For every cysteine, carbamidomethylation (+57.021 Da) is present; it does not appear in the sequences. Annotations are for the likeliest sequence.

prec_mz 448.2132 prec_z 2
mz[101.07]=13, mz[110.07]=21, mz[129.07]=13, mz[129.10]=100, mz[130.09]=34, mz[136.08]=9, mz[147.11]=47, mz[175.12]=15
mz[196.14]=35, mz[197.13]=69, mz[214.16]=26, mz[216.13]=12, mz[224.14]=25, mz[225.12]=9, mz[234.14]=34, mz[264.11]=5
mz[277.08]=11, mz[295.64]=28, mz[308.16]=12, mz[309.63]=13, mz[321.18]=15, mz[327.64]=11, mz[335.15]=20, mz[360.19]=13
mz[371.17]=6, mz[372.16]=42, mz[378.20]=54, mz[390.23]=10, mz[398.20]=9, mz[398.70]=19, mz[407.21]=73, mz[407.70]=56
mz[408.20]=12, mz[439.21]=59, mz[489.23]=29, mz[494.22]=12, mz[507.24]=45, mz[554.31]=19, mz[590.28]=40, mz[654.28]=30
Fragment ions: y1 at 147.11 | y2 at 234.14 | y3 at 321.18 | y4 at 378.20 | y5 at 507.24 | y6 at 654.28 | y6 2+ at 327.64 | y1-H2O at 129.10 | y1-NH3 at 130.09 | y2-H2O at 216.13 | y4-H2O at 360.19 | y5-H2O at 489.23 | y6-CH4SO at 590.28 | y6-CH4SO 2+ at 295.64 | b2-H2O at 224.14 | b2-NH3 at 225.12 | b3-H2O at 371.17 | b3-NH3 at 372.16 | a1 at 101.07 | a2 at 214.16 | prec-H2O 2+ at 439.21 | int M[Oxidation]E at 277.08
Peptide call: QLM[Oxidation]EGSSK
Confidence in the match: confident, 99%
Monoisotopic mass: 894.4117 Da; Error: +0.2 ppm; Share of listed intensity explained: 62%; Bond coverage: 6 of 7; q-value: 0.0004; Protein match: 3-hydroxyisobutyryl-CoA hydrolase, mitochondrial (HIBCH, Q6NVY1); Position in protein: 313-320; Species: Homo sapiens; Measured neutral mass: 894.412 Da; Stretches of unproven order: Q1-L2

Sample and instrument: Organism(s): Homo sapiens. Sample conditions: run type: fraction series; material: kidney cortex biopsy, pooled; fraction: gel slice 16. The peptides come from proteins digested with trypsin. These spectra were measured on Q Exactive HF.